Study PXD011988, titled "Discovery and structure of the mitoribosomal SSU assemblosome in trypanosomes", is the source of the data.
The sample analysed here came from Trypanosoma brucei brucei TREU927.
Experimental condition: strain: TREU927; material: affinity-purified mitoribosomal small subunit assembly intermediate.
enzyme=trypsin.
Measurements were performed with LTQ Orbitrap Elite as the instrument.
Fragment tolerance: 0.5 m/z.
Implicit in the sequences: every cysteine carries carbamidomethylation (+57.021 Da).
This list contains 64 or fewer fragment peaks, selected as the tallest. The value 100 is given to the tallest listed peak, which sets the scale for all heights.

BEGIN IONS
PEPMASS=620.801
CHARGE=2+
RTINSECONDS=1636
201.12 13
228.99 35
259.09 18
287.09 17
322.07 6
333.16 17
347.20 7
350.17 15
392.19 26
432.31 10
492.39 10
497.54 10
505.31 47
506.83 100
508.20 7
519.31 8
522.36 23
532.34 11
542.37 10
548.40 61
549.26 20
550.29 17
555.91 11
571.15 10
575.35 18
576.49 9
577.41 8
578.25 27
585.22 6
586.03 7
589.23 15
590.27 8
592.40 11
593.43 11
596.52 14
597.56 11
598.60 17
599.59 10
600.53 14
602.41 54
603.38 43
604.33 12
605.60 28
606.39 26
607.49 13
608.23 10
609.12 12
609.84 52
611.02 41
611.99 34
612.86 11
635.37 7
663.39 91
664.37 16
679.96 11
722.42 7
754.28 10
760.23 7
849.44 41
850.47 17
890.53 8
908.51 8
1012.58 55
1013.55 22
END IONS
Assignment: VEYWGSSVTGR
Reliability: 0.99
Mods: none
Bond coverage: 7 of 10
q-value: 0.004
Source protein: NADH-ubiquinone oxidoreductase complex I subunit (Tb03.28C22.920, Q57WA2)
Protein positions: 23-33
Measured neutral mass: 1239.587 Da
Peptide ends: one end was not made by the enzyme
Stretches of unproven order: V1-E2, T9-R11
Annotated peaks: 201.12 [a2+], 228.99 [b2+], 333.16 [y3+], 392.19 [b3+], 432.31 [y4+], 506.83 [y9++], 519.31 [y5+], 578.25 [b4+], 635.37 [b5+], 663.39 [y7+], 664.37 [y7+ iso1], 722.42 [b6+], 849.44 [y8+], 850.47 [y8+ iso1], 890.53 [b8-H2O+], 908.51 [b8+], 1012.58 [y9+], 1013.55 [y9+ iso1]